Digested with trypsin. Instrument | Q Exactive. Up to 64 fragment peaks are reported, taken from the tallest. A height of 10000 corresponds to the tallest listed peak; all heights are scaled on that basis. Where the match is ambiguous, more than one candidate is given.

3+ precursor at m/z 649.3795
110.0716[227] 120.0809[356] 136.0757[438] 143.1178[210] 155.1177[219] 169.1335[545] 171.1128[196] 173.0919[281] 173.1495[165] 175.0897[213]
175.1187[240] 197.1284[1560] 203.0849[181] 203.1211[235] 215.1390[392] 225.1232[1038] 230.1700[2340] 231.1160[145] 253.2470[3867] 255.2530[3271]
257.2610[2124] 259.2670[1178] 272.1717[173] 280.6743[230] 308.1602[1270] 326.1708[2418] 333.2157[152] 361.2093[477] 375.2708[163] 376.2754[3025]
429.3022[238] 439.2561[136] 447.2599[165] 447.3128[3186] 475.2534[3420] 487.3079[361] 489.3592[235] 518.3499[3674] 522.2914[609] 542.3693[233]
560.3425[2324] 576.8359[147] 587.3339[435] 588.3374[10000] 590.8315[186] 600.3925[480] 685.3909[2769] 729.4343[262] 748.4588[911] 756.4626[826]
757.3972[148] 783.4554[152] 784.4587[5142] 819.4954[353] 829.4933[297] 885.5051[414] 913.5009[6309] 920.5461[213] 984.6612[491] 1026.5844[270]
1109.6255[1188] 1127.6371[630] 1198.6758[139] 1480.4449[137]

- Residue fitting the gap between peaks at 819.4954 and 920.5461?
  They sit 101.0507 apart, and that matches threonine (T) (residue mass 101.0477).

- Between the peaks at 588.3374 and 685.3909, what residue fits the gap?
  Spacing 97.0535 -> proline (P), residue mass 97.0528.

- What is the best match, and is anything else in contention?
  (+229.16)-MNIPVELTAVMAAK(+229.16)
Conf.: 99%

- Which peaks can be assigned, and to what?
  internal AV-CO 143.1178 | internal PV-CO 169.1335 | internal AV 171.1128 | internal TA 173.0919 | internal MA-CO 175.0897 | internal PV 197.1284 | internal MA 203.0849 | internal VM-CO 203.1211 | internal LT 215.1390 | intact tag 230.1700 | internal VM 231.1160 | internal PVE-H2O 308.1602 | internal PVE 326.1708 | a1 333.2157 | b1 361.2093 | y1 376.2754 | y2-H2O 429.3022 | internal IPVE 439.2561 | a2 447.2599 | y2 447.3128 | b2 475.2534 | y3 518.3499 | a3 560.3425 | b3 588.3374 | b4 685.3909 | y5 748.4588 | a5 756.4626 | b5 784.4587 | y6 819.4954 | a6 885.5051 | b6 913.5009 | y7 920.5461 | b7 1026.5844 | b8-H2O 1109.6255 | b8 1127.6371 | b9 1198.6758

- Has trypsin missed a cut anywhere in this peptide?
  Missed sites: 0.

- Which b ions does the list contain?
  b1, b2, b3, b4, b5, b6, b7, b8 and b9.

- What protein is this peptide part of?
  Leucine aminopeptidase (KIW84_066456, A0A9D4WFU1, Pisum sativum), residues 153 to 166.

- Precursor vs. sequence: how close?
  The m/z should be 649.3788 in theory, so the error is +1.1 ppm.